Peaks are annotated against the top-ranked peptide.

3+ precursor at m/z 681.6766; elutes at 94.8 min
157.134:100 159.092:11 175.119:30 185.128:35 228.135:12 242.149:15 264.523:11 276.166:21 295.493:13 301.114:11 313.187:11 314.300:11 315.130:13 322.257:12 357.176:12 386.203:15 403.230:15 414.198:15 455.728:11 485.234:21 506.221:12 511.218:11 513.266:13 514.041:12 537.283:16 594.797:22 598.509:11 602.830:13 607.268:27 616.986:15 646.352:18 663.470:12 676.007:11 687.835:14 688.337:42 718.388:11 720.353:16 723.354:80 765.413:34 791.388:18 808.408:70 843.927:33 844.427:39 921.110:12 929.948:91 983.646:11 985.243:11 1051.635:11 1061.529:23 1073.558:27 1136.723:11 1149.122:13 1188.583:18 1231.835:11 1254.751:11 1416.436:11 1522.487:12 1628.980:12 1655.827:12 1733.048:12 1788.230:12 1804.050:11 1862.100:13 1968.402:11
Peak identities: 175.119 = y1 | 403.230 = y3 | 646.352 = y5 | 1073.558 = y9 | 537.283 = y9(2+) | 1188.583 = y10 | 594.797 = y10(2+) | 687.835 = y11(2+) | 723.354 = y12(2+) | 808.408 = y14(2+) | 843.927 = y15(2+) | 929.948 = y17(2+) | 185.128 = b2 | 242.149 = b3 | 357.176 = b4 | 485.234 = b6 | 386.203 = y3-NH3 | 157.134 = a2 | 676.007 = prec-NH3(3+) | 301.114 = int(DGQ) | 313.187 = int(AGLA) | 315.130 = int(GQE) | 159.092 = imm(W) | 844.427 = y15(2+) 13C
Candidates: {"ALGDAGLAWDGQEIKDLDR": "99%"}
PTMs: none
Share of listed intensity explained: 56%
Bonds covered: 12 of 18
Source protein: 3-oxoacyl-[acyl-carrier-protein] synthase (CHLRE_07g335300v5, A8JCK1)
Protein positions: 126-144
Species: Chlamydomonas reinhardtii
Measured neutral mass: 2042.008 Da
Residues whose order the peaks leave open: A1-L2, G11-I14, K15-D16, L17-D18
Probable co-eluting peptide: ADLNVPLDKATLAITDDTR, 3+, precursor 681.36. Ions: 276.166 = y2 | 414.198 = b4 | 506.221 = y4 | 513.266 = b5 | 607.268 = y5 | 720.353 = y6 | 791.388 = y7

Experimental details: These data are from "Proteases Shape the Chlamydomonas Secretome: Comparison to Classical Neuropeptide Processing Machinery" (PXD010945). The sample comes from Chlamydomonas reinhardtii. Experimental condition: material: soluble secretome of mating gametes; extract: SDS-PAGE gel slice, tryptic digest. The protease here was trypsin. These spectra were measured on Orbitrap Fusion.